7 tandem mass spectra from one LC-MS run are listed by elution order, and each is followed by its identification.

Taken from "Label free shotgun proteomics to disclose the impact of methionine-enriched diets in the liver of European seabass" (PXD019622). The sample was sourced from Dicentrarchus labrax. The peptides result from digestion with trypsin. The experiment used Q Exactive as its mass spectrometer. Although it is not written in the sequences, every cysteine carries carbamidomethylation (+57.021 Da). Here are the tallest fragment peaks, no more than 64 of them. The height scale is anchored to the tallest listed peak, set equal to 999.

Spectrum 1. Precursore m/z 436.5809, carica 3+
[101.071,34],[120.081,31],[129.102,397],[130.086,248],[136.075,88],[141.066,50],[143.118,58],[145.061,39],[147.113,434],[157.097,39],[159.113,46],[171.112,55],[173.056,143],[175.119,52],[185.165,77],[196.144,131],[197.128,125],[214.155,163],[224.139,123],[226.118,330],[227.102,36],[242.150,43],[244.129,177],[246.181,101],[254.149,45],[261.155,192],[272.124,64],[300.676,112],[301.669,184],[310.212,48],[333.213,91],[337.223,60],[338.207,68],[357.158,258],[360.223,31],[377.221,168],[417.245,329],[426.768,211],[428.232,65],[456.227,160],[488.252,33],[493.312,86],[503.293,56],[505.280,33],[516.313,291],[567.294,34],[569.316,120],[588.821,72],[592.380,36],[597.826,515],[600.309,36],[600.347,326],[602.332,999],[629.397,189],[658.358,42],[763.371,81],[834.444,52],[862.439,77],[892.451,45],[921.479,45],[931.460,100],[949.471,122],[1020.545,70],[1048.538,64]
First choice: LGSLRGEYVSVK (confidence 90%)
Theoretical neutral mass: 1306.7245 Da | Mass error: -2.8 ppm | Matched intensity: 25%
Peak identities:
[101.071,34] [unassigned],[120.081,31] [unassigned],[129.102,397] [y1-H2O],[130.086,248] [y1-NH3],[136.075,88] [imm Y],[141.066,50] [unassigned],[143.118,58] [a2],[145.061,39] [unassigned],[147.113,434] [y1],[157.097,39] [unassigned],[159.113,46] [unassigned],[171.112,55] [b2],[173.056,143] [unassigned],[175.119,52] [unassigned],[185.165,77] [unassigned],[196.144,131] [unassigned],[197.128,125] [unassigned],[214.155,163] [unassigned],[224.139,123] [unassigned],[226.118,330] [unassigned],[227.102,36] [unassigned],[242.150,43] [unassigned],[244.129,177] [unassigned],[246.181,101] [y2],[254.149,45] [unassigned],[261.155,192] [unassigned],[272.124,64] [unassigned],[300.676,112] [unassigned],[301.669,184] [unassigned],[310.212,48] [unassigned],[333.213,91] [y3],[337.223,60] [unassigned],[338.207,68] [unassigned],[357.158,258] [unassigned],[360.223,31] [unassigned],[377.221,168] [unassigned],[417.245,329] [unassigned],[426.768,211] [unassigned],[428.232,65] [unassigned],[456.227,160] [unassigned],[488.252,33] [unassigned],[493.312,86] [unassigned],[503.293,56] [unassigned],[505.280,33] [unassigned],[516.313,291] [unassigned],[567.294,34] [unassigned],[569.316,120] [y10++],[588.821,72] [y11-H2O++],[592.380,36] [unassigned],[597.826,515] [y11++],[600.309,36] [unassigned],[600.347,326] [unassigned],[602.332,999] [unassigned],[629.397,189] [unassigned],[658.358,42] [unassigned],[763.371,81] [unassigned],[834.444,52] [unassigned],[862.439,77] [unassigned],[892.451,45] [unassigned],[921.479,45] [unassigned],[931.460,100] [unassigned],[949.471,122] [unassigned],[1020.545,70] [unassigned],[1048.538,64] [unassigned]
Probably mixed in: QLIVGVNK, 2+, precursor 435.77. Ions: b2 242.150, y2 261.155, y3 360.223, y4 417.245, y5 516.313, y6 629.397

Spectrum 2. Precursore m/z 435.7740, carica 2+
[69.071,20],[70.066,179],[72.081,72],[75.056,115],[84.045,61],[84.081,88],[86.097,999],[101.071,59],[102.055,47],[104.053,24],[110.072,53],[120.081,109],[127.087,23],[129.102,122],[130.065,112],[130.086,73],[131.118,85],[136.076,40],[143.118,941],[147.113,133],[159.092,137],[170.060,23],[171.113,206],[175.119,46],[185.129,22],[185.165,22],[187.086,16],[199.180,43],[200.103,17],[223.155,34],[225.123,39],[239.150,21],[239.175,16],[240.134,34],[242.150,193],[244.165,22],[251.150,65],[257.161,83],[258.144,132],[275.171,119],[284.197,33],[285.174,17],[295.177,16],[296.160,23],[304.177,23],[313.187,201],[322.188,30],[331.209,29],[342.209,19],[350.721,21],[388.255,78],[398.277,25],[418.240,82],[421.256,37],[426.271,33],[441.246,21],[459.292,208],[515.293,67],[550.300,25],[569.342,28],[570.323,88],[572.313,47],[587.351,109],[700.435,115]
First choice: GILQAIQK (confidence 99%)
Theoretical neutral mass: 869.5335 Da | Mass error: -0.0 ppm | Matched intensity: 69%
Peak identities:
[69.071,20] [unassigned],[70.066,179] [unassigned],[72.081,72] [unassigned],[75.056,115] [unassigned],[84.045,61] [imm Q-NH3],[84.081,88] [imm K-NH3],[86.097,999] [imm L/I],[101.071,59] [imm Q],[102.055,47] [unassigned],[104.053,24] [unassigned],[110.072,53] [unassigned],[120.081,109] [unassigned],[127.087,23] [unassigned],[129.102,122] [y1-H2O],[130.065,112] [unassigned],[130.086,73] [y1-NH3],[131.118,85] [unassigned],[136.076,40] [unassigned],[143.118,941] [a2],[147.113,133] [y1],[159.092,137] [unassigned],[170.060,23] [unassigned],[171.113,206] [b2],[175.119,46] [unassigned],[185.129,22] [AI internal],[185.165,22] [unassigned],[187.086,16] [unassigned],[199.180,43] [unassigned],[200.103,17] [QA internal],[223.155,34] [unassigned],[225.123,39] [unassigned],[239.150,21] [unassigned],[239.175,16] [unassigned],[240.134,34] [unassigned],[242.150,193] [LQ internal],[244.165,22] [unassigned],[251.150,65] [unassigned],[257.161,83] [y2-H2O],[258.144,132] [y2-NH3],[275.171,119] [y2],[284.197,33] [b3],[285.174,17] [unassigned],[295.177,16] [unassigned],[296.160,23] [unassigned],[304.177,23] [unassigned],[313.187,201] [LQA internal],[322.188,30] [unassigned],[331.209,29] [unassigned],[342.209,19] [y6-NH3++],[350.721,21] [y6++],[388.255,78] [y3],[398.277,25] [unassigned],[418.240,82] [unassigned],[421.256,37] [unassigned],[426.271,33] [ILQA internal],[441.246,21] [QAIQ internal],[459.292,208] [y4],[515.293,67] [unassigned],[550.300,25] [unassigned],[569.342,28] [unassigned],[570.323,88] [y5-NH3],[572.313,47] [unassigned],[587.351,109] [y5],[700.435,115] [y6]
Probably mixed in: HLAVEWGPSGVR, 3+, precursor 436.57. Ions: y1 175.119, b2 251.150, b3 322.188, y3 331.209, y4 418.240, b4 421.256, y5 515.293, b5 550.300, y6 572.313

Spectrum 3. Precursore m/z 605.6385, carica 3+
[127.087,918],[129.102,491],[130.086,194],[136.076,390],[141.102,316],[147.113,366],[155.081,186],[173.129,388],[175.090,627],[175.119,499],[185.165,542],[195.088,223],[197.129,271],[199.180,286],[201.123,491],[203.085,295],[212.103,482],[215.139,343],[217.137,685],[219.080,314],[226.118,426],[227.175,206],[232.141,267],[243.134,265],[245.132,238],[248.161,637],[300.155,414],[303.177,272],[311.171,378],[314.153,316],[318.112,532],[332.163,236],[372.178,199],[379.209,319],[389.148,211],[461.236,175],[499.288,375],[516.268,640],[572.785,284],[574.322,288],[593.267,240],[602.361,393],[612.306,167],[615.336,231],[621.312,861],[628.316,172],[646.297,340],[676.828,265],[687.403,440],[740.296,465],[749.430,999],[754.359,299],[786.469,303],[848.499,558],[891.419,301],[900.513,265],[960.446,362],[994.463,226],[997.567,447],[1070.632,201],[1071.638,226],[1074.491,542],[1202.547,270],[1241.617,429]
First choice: LSMIEPGPVHTEFETK (confidence 99%)
Theoretical neutral mass: 1813.8920 Da | Mass error: +0.9 ppm | Matched intensity: 24%
Peak identities:
[127.087,918] [unassigned],[129.102,491] [y1-H2O],[130.086,194] [y1-NH3],[136.076,390] [unassigned],[141.102,316] [unassigned],[147.113,366] [y1],[155.081,186] [unassigned],[173.129,388] [a2],[175.090,627] [unassigned],[175.119,499] [unassigned],[185.165,542] [unassigned],[195.088,223] [unassigned],[197.129,271] [unassigned],[199.180,286] [unassigned],[201.123,491] [b2],[203.085,295] [unassigned],[212.103,482] [unassigned],[215.139,343] [unassigned],[217.137,685] [unassigned],[219.080,314] [unassigned],[226.118,426] [unassigned],[227.175,206] [unassigned],[232.141,267] [unassigned],[243.134,265] [unassigned],[245.132,238] [unassigned],[248.161,637] [y2],[300.155,414] [unassigned],[303.177,272] [unassigned],[311.171,378] [unassigned],[314.153,316] [b3-H2O],[318.112,532] [unassigned],[332.163,236] [b3],[372.178,199] [unassigned],[379.209,319] [unassigned],[389.148,211] [unassigned],[461.236,175] [unassigned],[499.288,375] [unassigned],[516.268,640] [unassigned],[572.785,284] [y10++],[574.322,288] [unassigned],[593.267,240] [unassigned],[602.361,393] [unassigned],[612.306,167] [y11-H2O++],[615.336,231] [unassigned],[621.312,861] [y11++],[628.316,172] [unassigned],[646.297,340] [unassigned],[676.828,265] [y12-H2O++],[687.403,440] [unassigned],[740.296,465] [unassigned],[749.430,999] [unassigned],[754.359,299] [y6],[786.469,303] [unassigned],[848.499,558] [unassigned],[891.419,301] [y7],[900.513,265] [unassigned],[960.446,362] [unassigned],[994.463,226] [unassigned],[997.567,447] [unassigned],[1070.632,201] [unassigned],[1071.638,226] [unassigned],[1074.491,542] [unassigned],[1202.547,270] [unassigned],[1241.617,429] [y11]
Probably mixed in: IVPNVLLEQGK, 2+, precursor 605.36. Ions: y4 461.236, y5 574.322, y6 687.403, y7 786.469, y8 900.513, y9 997.567

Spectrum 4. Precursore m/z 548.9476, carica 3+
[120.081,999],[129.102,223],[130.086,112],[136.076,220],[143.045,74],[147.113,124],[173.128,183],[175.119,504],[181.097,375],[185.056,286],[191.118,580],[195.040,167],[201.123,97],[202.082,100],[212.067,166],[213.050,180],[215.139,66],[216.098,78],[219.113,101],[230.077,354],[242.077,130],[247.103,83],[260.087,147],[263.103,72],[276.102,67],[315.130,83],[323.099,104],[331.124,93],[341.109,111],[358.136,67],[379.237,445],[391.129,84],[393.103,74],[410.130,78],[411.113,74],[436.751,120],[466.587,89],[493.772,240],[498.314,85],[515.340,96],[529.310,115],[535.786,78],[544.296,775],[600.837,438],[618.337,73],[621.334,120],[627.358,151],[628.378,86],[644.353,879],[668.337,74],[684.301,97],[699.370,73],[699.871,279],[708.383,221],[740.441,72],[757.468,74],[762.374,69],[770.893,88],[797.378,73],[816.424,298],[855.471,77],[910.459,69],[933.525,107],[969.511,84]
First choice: DNQSLTNDIEALRR (confidence 99%)
Theoretical neutral mass: 1643.8227 Da | Mass error: -1.1 ppm | Matched intensity: 52%
Peak identities:
[120.081,999] [unassigned],[129.102,223] [unassigned],[130.086,112] [unassigned],[136.076,220] [unassigned],[143.045,74] [unassigned],[147.113,124] [unassigned],[173.128,183] [SL-CO internal],[175.119,504] [y1],[181.097,375] [unassigned],[185.056,286] [unassigned],[191.118,580] [unassigned],[195.040,167] [unassigned],[201.123,97] [SL internal],[202.082,100] [a2],[212.067,166] [b2-H2O],[213.050,180] [b2-NH3],[215.139,66] [LT internal],[216.098,78] [QS internal],[219.113,101] [unassigned],[230.077,354] [b2],[242.077,130] [unassigned],[247.103,83] [unassigned],[260.087,147] [unassigned],[263.103,72] [unassigned],[276.102,67] [unassigned],[315.130,83] [unassigned],[323.099,104] [unassigned],[331.124,93] [TND internal],[341.109,111] [b3-NH3],[358.136,67] [b3],[379.237,445] [y6++],[391.129,84] [unassigned],[393.103,74] [unassigned],[410.130,78] [unassigned],[411.113,74] [unassigned],[436.751,120] [y7++],[466.587,89] [unassigned],[493.772,240] [y8++],[498.314,85] [y4-NH3],[515.340,96] [y4],[529.310,115] [unassigned],[535.786,78] [y9-NH3++],[544.296,775] [y9++],[600.837,438] [y10++],[618.337,73] [unassigned],[621.334,120] [unassigned],[627.358,151] [y5-NH3],[628.378,86] [unassigned],[644.353,879] [y11++],[668.337,74] [unassigned],[684.301,97] [unassigned],[699.370,73] [unassigned],[699.871,279] [y12-NH3++],[708.383,221] [y12++],[740.441,72] [y6-NH3],[757.468,74] [y6],[762.374,69] [unassigned],[770.893,88] [unassigned],[797.378,73] [unassigned],[816.424,298] [unassigned],[855.471,77] [y7-NH3],[910.459,69] [unassigned],[933.525,107] [unassigned],[969.511,84] [y8-NH3]

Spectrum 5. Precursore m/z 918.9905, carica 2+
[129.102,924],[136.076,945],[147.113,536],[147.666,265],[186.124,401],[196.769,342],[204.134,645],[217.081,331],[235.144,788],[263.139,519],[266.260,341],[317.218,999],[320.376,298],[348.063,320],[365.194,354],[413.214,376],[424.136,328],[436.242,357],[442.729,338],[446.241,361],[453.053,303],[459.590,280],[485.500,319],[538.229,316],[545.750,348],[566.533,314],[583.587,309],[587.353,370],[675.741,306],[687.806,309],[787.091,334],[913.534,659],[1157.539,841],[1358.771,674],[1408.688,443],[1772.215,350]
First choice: YVDTPYGKPSDALILGK (confidence 90%)
Theoretical neutral mass: 1835.9669 Da | Mass error: -0.3 ppm | Matched intensity: 46%
Peak identities:
[129.102,924] [y1-H2O],[136.076,945] [imm Y],[147.113,536] [y1],[147.666,265] [unassigned],[186.124,401] [y2-H2O],[196.769,342] [unassigned],[204.134,645] [y2],[217.081,331] [unassigned],[235.144,788] [a2],[263.139,519] [b2],[266.260,341] [unassigned],[317.218,999] [y3],[320.376,298] [unassigned],[348.063,320] [unassigned],[365.194,354] [unassigned],[413.214,376] [unassigned],[424.136,328] [unassigned],[436.242,357] [unassigned],[442.729,338] [unassigned],[446.241,361] [PYGK internal],[453.053,303] [unassigned],[459.590,280] [unassigned],[485.500,319] [unassigned],[538.229,316] [unassigned],[545.750,348] [unassigned],[566.533,314] [unassigned],[583.587,309] [unassigned],[587.353,370] [unassigned],[675.741,306] [unassigned],[687.806,309] [unassigned],[787.091,334] [unassigned],[913.534,659] [y9],[1157.539,841] [unassigned],[1358.771,674] [y13],[1408.688,443] [unassigned],[1772.215,350] [unassigned]

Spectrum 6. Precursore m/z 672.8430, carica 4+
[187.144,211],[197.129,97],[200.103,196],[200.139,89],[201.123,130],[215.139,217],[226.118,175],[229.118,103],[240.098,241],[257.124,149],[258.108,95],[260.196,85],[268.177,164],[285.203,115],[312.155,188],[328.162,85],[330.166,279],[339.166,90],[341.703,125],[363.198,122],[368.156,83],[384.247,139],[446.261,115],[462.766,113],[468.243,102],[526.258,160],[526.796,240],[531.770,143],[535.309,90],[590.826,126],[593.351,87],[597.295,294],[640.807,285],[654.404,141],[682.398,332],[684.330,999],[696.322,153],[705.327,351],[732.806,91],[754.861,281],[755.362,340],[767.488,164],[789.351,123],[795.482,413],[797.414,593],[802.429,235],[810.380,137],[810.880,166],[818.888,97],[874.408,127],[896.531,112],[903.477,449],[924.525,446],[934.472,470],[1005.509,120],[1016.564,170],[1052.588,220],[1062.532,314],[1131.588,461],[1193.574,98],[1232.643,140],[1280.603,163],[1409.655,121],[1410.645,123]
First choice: KRPQTALEQQVESMGAHLSAYTSR (confidence 99%)
Theoretical neutral mass: 2687.3449 Da | Mass error: -0.8 ppm | Matched intensity: 71%
Peak identities:
[187.144,211] [unassigned],[197.129,97] [unassigned],[200.103,196] [unassigned],[200.139,89] [unassigned],[201.123,130] [LS internal],[215.139,217] [unassigned],[226.118,175] [PQ internal],[229.118,103] [VE internal],[240.098,241] [EQ-H2O internal],[257.124,149] [QQ internal],[258.108,95] [EQ internal],[260.196,85] [unassigned],[268.177,164] [b2-NH3],[285.203,115] [b2],[312.155,188] [unassigned],[328.162,85] [unassigned],[330.166,279] [unassigned],[339.166,90] [unassigned],[341.703,125] [b6++],[363.198,122] [y3],[368.156,83] [unassigned],[384.247,139] [unassigned],[446.261,115] [unassigned],[462.766,113] [b8++],[468.243,102] [unassigned],[526.258,160] [y4],[526.796,240] [b9++],[531.770,143] [y10++],[535.309,90] [unassigned],[590.826,126] [b10++],[593.351,87] [b5-H2O],[597.295,294] [y5],[640.807,285] [y12++],[654.404,141] [a6],[682.398,332] [b6],[684.330,999] [y6],[696.322,153] [y13-H2O++],[705.327,351] [y13++],[732.806,91] [unassigned],[754.861,281] [y14++],[755.362,340] [y14++ iso1],[767.488,164] [a7],[789.351,123] [unassigned],[795.482,413] [b7],[797.414,593] [y7],[802.429,235] [unassigned],[810.380,137] [y15-NH3++],[810.880,166] [y15-NH3++ iso1],[818.888,97] [y15++],[874.408,127] [y16-NH3++],[896.531,112] [a8],[903.477,449] [unassigned],[924.525,446] [b8],[934.472,470] [y8],[1005.509,120] [y9],[1016.564,170] [unassigned],[1052.588,220] [b9],[1062.532,314] [y10],[1131.588,461] [unassigned],[1193.574,98] [y11],[1232.643,140] [unassigned],[1280.603,163] [y12],[1409.655,121] [y13],[1410.645,123] [unassigned]

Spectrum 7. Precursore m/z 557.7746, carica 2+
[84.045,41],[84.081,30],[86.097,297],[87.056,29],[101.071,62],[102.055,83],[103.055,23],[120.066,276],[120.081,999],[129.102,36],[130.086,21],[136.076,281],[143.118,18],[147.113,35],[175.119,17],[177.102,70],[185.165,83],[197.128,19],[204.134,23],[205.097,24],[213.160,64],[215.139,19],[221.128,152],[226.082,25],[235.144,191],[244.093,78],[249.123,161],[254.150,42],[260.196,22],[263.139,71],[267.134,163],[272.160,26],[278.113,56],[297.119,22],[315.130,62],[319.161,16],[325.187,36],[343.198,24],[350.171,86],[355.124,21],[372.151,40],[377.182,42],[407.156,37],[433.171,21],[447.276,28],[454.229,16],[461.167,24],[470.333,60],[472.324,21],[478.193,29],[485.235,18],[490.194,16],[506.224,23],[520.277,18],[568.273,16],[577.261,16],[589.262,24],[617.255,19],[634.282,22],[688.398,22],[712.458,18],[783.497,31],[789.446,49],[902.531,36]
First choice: VYNEAGLTFT (confidence 99%)
Theoretical neutral mass: 1113.5342 Da | Mass error: +0.4 ppm | Matched intensity: 74%
Peak identities:
[84.045,41] [imm E-H2O],[84.081,30] [unassigned],[86.097,297] [imm L/I],[87.056,29] [imm N],[101.071,62] [unassigned],[102.055,83] [y1-H2O],[103.055,23] [unassigned],[120.066,276] [y1],[120.081,999] [imm F],[129.102,36] [unassigned],[130.086,21] [unassigned],[136.076,281] [imm Y],[143.118,18] [unassigned],[147.113,35] [unassigned],[175.119,17] [unassigned],[177.102,70] [unassigned],[185.165,83] [unassigned],[197.128,19] [LT-H2O internal],[204.134,23] [unassigned],[205.097,24] [unassigned],[213.160,64] [unassigned],[215.139,19] [LT internal],[221.128,152] [unassigned],[226.082,25] [NE-H2O internal],[235.144,191] [a2],[244.093,78] [NE internal],[249.123,161] [y2-H2O],[254.150,42] [GLT-H2O internal],[260.196,22] [unassigned],[263.139,71] [b2],[267.134,163] [y2],[272.160,26] [GLT internal],[278.113,56] [YN internal],[297.119,22] [NEA-H2O internal],[315.130,62] [NEA internal],[319.161,16] [unassigned],[325.187,36] [unassigned],[343.198,24] [AGLT internal],[350.171,86] [y3-H2O],[355.124,21] [unassigned],[372.151,40] [NEAG internal],[377.182,42] [b3],[407.156,37] [YNE internal],[433.171,21] [unassigned],[447.276,28] [unassigned],[454.229,16] [unassigned],[461.167,24] [unassigned],[470.333,60] [unassigned],[472.324,21] [unassigned],[478.193,29] [YNEA internal],[485.235,18] [unassigned],[490.194,16] [unassigned],[506.224,23] [b4],[520.277,18] [y5-H2O],[568.273,16] [unassigned],[577.261,16] [b5],[589.262,24] [unassigned],[617.255,19] [b6-NH3],[634.282,22] [b6],[688.398,22] [unassigned],[712.458,18] [unassigned],[783.497,31] [unassigned],[789.446,49] [unassigned],[902.531,36] [unassigned]
Probably mixed in: VLITTDLLAR, 2+, precursor 557.85. Ions: y1 175.119, b2 213.160, y4 472.324, y6 688.398, y7 789.446, y8 902.531